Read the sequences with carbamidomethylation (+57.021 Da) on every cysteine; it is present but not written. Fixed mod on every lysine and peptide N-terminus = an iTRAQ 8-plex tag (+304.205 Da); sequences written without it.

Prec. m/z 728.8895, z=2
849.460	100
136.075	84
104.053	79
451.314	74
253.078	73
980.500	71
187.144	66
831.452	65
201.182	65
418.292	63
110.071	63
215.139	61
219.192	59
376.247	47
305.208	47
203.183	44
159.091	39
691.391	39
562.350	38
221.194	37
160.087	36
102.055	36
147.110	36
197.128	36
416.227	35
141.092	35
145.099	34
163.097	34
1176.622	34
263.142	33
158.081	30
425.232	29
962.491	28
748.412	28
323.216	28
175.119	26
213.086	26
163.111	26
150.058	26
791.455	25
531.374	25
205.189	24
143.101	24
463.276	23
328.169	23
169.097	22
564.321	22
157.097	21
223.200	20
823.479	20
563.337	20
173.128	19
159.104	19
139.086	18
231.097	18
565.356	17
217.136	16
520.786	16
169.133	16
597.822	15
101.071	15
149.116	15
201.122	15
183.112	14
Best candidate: ASVEGTMITLM - high, 99%
Mods: only the fixed ones | Mass error: +1.7 ppm | Explained intensity: 28% | Backbone bonds with an ion: 9 of 10 | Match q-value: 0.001 | Taxon: Penaeus vannamei | Order taken from the database: I8-T9
Identified fragments:
150.058: y1
263.142: y2
376.247: b1
463.276: b2
562.350: b3
691.391: b4
748.412: b5
849.460: b6
980.500: b7
831.452: b6-H2O
962.491: b7-H2O
1176.622: b9-H2O
102.055: immonium E
104.053: immonium M

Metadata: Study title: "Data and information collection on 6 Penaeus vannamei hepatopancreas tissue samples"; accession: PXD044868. Sample source (organism): Penaeus vannamei. Sample details: material: hepatopancreas; treatment: white spot syndrome virus infection; time: 12 h post infection. Proteins were digested with trypsin. Mass spectrometer used: Q Exactive HF.